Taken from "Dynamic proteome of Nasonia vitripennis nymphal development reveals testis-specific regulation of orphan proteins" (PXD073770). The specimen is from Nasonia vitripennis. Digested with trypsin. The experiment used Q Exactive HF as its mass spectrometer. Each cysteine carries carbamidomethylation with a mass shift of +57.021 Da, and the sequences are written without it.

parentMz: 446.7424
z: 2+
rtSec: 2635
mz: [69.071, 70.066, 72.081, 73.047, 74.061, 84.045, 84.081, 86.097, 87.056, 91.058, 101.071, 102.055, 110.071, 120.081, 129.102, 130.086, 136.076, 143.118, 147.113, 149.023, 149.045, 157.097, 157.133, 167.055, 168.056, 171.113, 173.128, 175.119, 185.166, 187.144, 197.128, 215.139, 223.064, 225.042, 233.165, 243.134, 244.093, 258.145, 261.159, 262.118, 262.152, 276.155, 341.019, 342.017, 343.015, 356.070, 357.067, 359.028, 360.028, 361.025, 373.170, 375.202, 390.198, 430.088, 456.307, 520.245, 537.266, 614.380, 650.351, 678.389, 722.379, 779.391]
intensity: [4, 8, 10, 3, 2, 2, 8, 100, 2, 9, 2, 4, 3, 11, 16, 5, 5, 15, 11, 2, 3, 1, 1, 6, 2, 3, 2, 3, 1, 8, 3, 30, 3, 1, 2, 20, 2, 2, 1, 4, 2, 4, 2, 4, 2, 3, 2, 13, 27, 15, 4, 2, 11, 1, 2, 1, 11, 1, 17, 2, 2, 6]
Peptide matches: {"IEIFNEK": "99%"}
Modifications: none
Error: +0.1 ppm
Matched intensity: 60%
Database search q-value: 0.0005
Stretches of unproven order: none
Ions assigned: 147.113 y1+, 276.155 y2+, 390.198 y3+, 537.266 y4+, 650.351 y5+, 779.391 y6+, 243.134 b2+, 129.102 y1-H2O+, 130.086 y1-NH3+, 258.145 y2-H2O+, 373.170 y3-NH3+, 520.245 y4-NH3+, 215.139 a2+, 233.165 int IF-CO, 244.093 int NE, 261.159 int IF, 262.118 int FN, 375.202 int IFN, 84.045 imm(E-H2O), 84.081 imm(K-NH3), 86.097 imm(L/I), 87.056 imm(N), 102.055 imm(E), 120.081 imm(F)